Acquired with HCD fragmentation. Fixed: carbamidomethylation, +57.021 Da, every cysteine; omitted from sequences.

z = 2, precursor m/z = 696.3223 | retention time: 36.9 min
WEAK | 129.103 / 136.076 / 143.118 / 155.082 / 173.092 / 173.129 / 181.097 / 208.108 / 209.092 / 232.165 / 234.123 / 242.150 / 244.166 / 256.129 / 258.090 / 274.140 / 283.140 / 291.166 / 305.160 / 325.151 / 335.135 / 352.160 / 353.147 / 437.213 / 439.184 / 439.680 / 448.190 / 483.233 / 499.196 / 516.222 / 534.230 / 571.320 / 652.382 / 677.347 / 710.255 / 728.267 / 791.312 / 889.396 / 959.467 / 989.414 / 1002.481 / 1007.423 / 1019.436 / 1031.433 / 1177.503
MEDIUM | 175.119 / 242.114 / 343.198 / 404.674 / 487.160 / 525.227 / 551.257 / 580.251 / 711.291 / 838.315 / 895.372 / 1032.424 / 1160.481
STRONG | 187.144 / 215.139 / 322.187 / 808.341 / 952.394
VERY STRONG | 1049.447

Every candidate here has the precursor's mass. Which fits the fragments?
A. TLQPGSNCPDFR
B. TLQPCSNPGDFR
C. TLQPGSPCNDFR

C, which is TLQPGSPCNDFR.

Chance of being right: 99%
What each peak is: 155.082 = int(PG), 175.119 = y1, 187.144 = a2, 215.139 = b2, 242.114 = int(PGS), 242.150 = int(LQ), 258.090 = int(PC), 283.140 = int(QPG), 305.160 = y2-NH3, 322.187 = y2, 343.198 = b3, 404.674 = y6(2+), 437.213 = y3, 439.184 = y7-H2O(2+), 439.680 = y7-NH3(2+), 448.190 = y7(2+), 487.160 = int(PCND), 499.196 = int(PGSPC), 516.222 = y9-H2O(2+), 525.227 = y9(2+), 534.230 = y4-NH3, 551.257 = y4, 580.251 = y10-H2O(2+), 711.291 = y5, 791.312 = y6-NH3, 808.341 = y6, 895.372 = y7, 952.394 = y8, 1031.433 = y9-H2O, 1032.424 = y9-NH3, 1049.447 = y9, 1160.481 = y10-NH3, 1177.503 = y10